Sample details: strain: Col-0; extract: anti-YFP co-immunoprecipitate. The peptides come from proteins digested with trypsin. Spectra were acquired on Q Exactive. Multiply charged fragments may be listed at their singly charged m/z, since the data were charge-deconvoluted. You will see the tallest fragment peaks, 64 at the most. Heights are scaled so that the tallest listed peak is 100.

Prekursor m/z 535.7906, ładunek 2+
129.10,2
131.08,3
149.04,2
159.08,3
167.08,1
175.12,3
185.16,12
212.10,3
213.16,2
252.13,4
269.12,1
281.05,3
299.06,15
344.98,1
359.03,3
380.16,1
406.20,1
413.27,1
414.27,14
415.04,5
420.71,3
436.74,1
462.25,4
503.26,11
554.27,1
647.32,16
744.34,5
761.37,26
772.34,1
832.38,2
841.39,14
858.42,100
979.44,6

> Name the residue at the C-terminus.
It is arginine (R).

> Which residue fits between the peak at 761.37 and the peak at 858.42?
Gap 97.05: proline (P), residue mass 97.05.

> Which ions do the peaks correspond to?
175.12,y1+ +R
462.25,y3+ +TW
647.32,y5+ +GQ
761.37,y6+ +N
858.42,y7+ +P
213.16,b2+ +VL
744.34,y6-NH3+
841.39,y7-NH3+
420.71,y7-H2O++
185.16,a2+
212.10,int. PN
269.12,int. PNG

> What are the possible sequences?
VLPNGQTWR (0.99)

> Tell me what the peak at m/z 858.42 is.
m/z 858.42 is y7+: the last 7 residues (PNGQTWR), charge 1+.

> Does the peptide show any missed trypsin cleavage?
It has none.

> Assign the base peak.
The annotation at m/z 858.42 is y7+, which stands for the last 7 residues (PNGQTWR), charge 1+.